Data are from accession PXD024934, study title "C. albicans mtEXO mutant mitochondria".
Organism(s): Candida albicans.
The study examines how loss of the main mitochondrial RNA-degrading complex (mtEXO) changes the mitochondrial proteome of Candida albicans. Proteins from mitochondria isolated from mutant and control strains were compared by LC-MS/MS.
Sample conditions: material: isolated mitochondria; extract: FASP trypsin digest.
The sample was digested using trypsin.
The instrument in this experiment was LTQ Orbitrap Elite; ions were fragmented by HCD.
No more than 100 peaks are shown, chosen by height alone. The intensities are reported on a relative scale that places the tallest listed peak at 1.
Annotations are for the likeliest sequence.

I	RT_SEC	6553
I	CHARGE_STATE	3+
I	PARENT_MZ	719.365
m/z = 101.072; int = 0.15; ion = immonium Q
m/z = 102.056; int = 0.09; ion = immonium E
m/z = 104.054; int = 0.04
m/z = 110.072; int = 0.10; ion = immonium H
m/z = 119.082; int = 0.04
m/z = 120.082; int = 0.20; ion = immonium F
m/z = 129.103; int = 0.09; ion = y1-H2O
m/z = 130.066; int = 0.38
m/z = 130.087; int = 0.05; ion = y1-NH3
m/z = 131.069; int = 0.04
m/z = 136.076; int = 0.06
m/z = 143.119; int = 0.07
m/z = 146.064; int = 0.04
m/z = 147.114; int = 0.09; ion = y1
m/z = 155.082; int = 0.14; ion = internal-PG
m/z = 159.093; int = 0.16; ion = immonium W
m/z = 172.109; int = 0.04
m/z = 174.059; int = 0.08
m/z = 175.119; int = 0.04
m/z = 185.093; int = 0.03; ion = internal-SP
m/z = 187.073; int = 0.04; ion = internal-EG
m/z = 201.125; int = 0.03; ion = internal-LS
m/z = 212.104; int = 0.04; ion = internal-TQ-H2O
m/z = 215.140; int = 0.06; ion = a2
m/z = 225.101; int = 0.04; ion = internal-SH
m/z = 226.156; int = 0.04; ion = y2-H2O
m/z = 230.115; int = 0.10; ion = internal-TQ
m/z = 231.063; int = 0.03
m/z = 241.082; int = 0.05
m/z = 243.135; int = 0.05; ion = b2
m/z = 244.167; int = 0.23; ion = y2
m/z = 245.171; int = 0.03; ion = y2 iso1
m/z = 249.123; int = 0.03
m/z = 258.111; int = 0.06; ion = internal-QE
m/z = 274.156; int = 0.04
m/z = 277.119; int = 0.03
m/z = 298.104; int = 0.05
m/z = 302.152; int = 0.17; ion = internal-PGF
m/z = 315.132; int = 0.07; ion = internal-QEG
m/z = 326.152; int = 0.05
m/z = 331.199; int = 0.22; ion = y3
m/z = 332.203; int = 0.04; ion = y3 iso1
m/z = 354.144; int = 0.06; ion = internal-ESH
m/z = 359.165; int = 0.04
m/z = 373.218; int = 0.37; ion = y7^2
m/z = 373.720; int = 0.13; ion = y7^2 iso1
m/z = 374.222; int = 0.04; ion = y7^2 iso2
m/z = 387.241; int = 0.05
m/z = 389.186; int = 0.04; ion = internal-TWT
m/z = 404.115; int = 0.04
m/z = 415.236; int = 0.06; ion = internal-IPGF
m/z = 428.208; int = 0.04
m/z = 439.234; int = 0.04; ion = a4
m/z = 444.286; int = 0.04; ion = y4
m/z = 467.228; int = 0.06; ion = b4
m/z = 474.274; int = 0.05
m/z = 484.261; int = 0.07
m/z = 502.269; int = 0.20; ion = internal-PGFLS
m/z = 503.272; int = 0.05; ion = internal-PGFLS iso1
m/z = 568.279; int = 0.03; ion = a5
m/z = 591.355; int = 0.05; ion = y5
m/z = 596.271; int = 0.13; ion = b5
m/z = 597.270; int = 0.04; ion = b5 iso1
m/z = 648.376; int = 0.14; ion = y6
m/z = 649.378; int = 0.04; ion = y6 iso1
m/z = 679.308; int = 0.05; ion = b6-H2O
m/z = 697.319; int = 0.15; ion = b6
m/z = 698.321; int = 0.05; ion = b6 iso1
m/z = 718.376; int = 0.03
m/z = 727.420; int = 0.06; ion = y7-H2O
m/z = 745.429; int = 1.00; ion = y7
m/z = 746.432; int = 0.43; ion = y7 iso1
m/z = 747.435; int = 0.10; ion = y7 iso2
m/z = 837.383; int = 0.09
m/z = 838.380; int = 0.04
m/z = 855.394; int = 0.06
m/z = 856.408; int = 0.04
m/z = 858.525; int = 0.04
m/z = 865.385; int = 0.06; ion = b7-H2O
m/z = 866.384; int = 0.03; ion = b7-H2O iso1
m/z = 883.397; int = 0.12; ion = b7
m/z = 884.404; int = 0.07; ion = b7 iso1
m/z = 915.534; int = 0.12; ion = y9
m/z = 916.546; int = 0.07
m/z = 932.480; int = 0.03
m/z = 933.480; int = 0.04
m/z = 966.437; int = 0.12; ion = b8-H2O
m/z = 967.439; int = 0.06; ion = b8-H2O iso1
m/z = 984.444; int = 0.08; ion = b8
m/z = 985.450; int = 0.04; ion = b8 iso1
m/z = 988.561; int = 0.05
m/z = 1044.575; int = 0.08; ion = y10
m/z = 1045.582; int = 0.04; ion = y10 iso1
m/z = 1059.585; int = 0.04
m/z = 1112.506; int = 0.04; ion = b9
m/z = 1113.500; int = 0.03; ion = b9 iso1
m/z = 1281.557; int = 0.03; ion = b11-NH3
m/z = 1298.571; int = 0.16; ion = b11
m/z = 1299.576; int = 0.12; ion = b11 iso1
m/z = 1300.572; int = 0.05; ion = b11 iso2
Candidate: LESHETWTQEGIPGFLSPK (99%)
Theoretical neutral mass: 2155.0586 Da | Precursor neutral mass: 2155.073 Da | Order not shown by the fragments: L1-E2, S3-H4